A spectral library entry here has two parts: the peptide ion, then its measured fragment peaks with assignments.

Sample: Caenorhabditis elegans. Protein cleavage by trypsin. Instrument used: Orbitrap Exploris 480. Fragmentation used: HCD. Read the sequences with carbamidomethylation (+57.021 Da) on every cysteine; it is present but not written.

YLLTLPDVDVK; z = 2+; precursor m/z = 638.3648
120.080 8
129.102 8 y1-H2O
136.075 66 Y immonium
169.133 4
185.165 6
187.144 6 int LT-CO
197.127 5 int LT-H2O
199.180 6
213.086 5 int PD
213.158 4
215.139 11 int LT
242.186 4
246.181 12 y2
249.159 100 a2
277.153 70 b2
310.210 9
312.152 6 int PDV
335.247 3
361.206 11 y3
390.235 7 b3
427.178 22 int PDVD
447.257 3
460.276 9 y4
473.274 12 b4-H2O
491.283 9 b4
498.258 5
526.251 10 int PDVDV
616.337 5
672.353 77 y6
690.354 5
778.396 4
785.433 26 y7
853.056 4
886.486 43 y8
949.446 6
959.484 4
981.569 5 y9-H2O
999.568 51 y9
1062.536 6
1112.655 4 y10
Confidence: high

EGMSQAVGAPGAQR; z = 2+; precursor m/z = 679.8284
129.101 6
137.479 5
169.096 6 int AP
173.128 21
175.117 8 y1
187.071 8 b2
193.959 6
200.103 7 int QA
201.123 10
242.079 5
258.141 6
287.134 10 int SQA
298.138 8
300.101 11 b3-H2O
326.403 5
381.208 7
382.211 8
387.136 6
434.210 7
462.206 9
497.182 8
511.261 6 y5-NH3
528.286 51 y5
569.192 6
586.227 14 b6-H2O
599.323 17 y6
604.235 10 b6
623.216 6
647.322 9
647.804 6
648.778 25
656.344 100 y7
661.332 15
755.411 46 y8
826.448 58 y9
874.432 8
954.504 19 y10
961.456 14
1032.502 14
1041.534 16 y11
1052.477 10
1160.551 12
Confidence: high